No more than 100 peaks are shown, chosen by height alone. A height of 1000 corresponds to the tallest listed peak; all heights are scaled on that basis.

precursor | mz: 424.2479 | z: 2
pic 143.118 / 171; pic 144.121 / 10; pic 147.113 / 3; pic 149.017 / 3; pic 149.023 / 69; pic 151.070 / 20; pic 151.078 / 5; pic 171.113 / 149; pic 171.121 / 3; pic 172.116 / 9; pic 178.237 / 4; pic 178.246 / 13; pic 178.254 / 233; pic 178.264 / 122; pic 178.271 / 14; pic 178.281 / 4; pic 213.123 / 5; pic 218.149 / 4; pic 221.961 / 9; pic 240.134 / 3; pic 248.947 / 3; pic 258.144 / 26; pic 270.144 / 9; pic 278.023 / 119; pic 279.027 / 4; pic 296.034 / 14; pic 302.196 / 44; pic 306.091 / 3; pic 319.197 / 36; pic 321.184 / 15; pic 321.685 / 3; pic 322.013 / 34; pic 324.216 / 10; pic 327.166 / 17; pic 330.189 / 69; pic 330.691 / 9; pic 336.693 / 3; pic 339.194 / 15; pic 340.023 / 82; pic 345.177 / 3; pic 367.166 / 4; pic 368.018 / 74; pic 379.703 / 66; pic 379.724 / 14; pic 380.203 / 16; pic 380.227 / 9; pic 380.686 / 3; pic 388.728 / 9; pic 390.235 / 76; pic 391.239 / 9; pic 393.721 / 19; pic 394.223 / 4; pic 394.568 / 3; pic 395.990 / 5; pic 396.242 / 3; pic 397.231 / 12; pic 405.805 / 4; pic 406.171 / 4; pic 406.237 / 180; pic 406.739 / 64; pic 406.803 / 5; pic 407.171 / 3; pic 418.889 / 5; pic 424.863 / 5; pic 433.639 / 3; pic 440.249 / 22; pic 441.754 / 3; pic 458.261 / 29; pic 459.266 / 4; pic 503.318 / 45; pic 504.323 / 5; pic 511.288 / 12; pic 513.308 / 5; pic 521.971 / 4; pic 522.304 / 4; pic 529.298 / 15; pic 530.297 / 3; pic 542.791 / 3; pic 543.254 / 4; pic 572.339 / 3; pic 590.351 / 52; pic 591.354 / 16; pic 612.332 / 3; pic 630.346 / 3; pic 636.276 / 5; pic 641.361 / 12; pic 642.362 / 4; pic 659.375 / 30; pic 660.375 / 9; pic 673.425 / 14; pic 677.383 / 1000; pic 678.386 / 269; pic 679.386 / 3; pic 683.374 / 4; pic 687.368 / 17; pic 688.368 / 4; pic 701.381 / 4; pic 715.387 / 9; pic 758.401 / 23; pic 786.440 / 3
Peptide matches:
#1 AVSSLATAK, probability 99%
Modified residues: none
Mass error: +0.2 ppm
Bonds covered: 8 of 8
Explained peaks: 677.383 [y7]; 678.386 [y7+i]; 143.118 [a2]; 171.113 [b2]; 390.235 [y4]; 330.189 [y7-18^2]; 590.351 [y6]; 503.318 [y5]; 319.197 [y3]; 659.375 [y7-18]; 458.261 [b5]; 258.144 [b3]; 440.249 [b5-18]; 327.166 [b4-18]; 591.354 [y6+i]; 529.298 [b6]; 339.194 [y7^2]; 379.724 [y8-18^2]; 511.288 [b6-18]; 144.121 [a2+i]; 380.227 [y8-18^2+i]; 330.691 [y7-18^2+i]; 172.116 [b2+i]; 660.375 [y7-18+i]; 391.239 [y4+i]; 388.728 [y8^2]; 504.323 [y5+i]; 218.149 [y2]; 683.374 [b8-18]; 701.381 [b8]; 459.266 [b5+i]; 147.113 [y1]; 612.332 [b7-18]; 572.339 [y6-18]; 530.297 [b6+i]; 630.346 [b7]; 345.177 [b4]; 679.386 [y7+2i]; 240.134 [b3-18]

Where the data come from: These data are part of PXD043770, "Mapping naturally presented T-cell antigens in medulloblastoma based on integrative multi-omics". Sample origin: Homo sapiens. The sample: material: brain tumor tissue; clinical group: medulloblastoma; extract: HLA class I immunoprecipitation (W6/32). Digestion: none; peptides measured without protease treatment. Setup: Orbitrap Fusion Lumos, CID.